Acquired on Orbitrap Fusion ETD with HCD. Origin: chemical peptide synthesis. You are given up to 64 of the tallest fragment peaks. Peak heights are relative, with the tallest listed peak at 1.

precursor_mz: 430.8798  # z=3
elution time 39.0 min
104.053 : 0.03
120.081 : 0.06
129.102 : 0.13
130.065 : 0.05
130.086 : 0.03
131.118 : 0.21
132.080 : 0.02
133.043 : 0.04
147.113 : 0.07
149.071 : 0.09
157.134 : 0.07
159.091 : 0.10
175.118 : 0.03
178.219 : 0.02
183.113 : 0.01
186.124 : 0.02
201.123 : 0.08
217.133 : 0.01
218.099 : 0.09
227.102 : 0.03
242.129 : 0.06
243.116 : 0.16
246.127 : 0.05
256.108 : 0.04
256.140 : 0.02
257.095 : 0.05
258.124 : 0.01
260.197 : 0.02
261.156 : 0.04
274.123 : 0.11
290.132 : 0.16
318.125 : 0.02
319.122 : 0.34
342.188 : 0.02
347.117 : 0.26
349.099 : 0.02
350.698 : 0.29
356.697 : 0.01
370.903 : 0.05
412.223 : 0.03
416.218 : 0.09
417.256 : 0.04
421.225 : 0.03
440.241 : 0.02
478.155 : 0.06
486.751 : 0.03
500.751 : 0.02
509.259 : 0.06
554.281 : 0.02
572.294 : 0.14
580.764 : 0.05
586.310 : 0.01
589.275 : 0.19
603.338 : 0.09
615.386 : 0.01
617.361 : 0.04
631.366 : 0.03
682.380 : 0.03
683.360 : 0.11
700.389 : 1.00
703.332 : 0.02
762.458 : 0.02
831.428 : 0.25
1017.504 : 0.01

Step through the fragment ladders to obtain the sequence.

The precursor has m/z 430.8798 and charge 3+, which gives a neutral mass of 1289.618 Da.

y series (read from the C-terminus; start 19.018, water plus a proton):
y1 147.113: +128.095 = K
y2 261.156: +114.043 = N
y3 417.256: +156.100 = R
y4 603.338: +186.082 = W
y5 700.389: +97.051 = P
y6 831.428: +131.039 = M
y7 1017.504: +186.076 = W
From the final y ion to the whole peptide (MH+): 273.12 = possibly C(+57.02) + L/I, or S + W

Putting the steps together: [gap 273.12]WMPWRNK. This is not a full sequence.

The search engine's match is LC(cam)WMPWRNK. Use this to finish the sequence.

- LC(cam): calculated 273.115, observed 273.12
Its calculated mass is 1289.616 Da, and the precursor gives 1289.618.

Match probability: 99%
Identified fragments:
y1 147.113
y2 261.156
y3 417.256
y4 603.338
y5 700.389
y5(2+) 350.698
y6 831.428
y6(2+) 416.218
y7 1017.504
y7(2+) 509.259
y8(2+) 589.275
b2 274.123
y1-H2O 129.102
y1-NH3 130.086
y4-NH3 586.310
y5-NH3 683.360
y5-NH3(2+) 342.188
y7-NH3(2+) 500.751
y8-NH3(2+) 580.764
b2-H2O 256.108
a2 246.127
internal-WM-CO 290.132
internal-WM 318.125
internal-C(cam)W-CO 319.122
internal-C(cam)W 347.117
internal-PWR 440.241
internal-C(cam)WM 478.155
internal-PWRN 554.281
imm. M 104.053
imm. C(cam) 133.043
imm. W 159.091